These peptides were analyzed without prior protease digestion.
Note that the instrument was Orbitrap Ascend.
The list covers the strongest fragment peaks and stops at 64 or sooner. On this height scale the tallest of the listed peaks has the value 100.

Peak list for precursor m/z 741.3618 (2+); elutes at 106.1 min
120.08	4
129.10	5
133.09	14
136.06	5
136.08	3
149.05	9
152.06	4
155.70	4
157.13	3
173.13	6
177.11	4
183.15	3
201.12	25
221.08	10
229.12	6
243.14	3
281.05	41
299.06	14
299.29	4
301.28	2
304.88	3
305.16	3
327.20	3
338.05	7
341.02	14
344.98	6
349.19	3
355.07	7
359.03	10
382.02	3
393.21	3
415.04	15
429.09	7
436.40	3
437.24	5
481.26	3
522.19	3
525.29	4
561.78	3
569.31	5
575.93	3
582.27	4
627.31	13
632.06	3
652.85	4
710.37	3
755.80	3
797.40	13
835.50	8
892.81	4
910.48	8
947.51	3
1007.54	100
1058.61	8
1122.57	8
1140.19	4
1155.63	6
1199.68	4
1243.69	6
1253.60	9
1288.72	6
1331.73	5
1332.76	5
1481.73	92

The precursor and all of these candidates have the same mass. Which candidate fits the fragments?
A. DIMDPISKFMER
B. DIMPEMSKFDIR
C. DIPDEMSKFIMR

A
b and y ions matched: 10 for A, 5 for B and 3 for C.

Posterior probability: 99%
Explained peaks: imm. F = 120.08, a2+ = 201.12, b2+ = 229.12, y9++ = 561.78, y4+ = 582.27, y10++ = 627.31, y5+ = 710.37, y6+ = 797.40, y7+ = 910.48, y8+ = 1007.54, y9+ = 1122.57, y10+ = 1253.60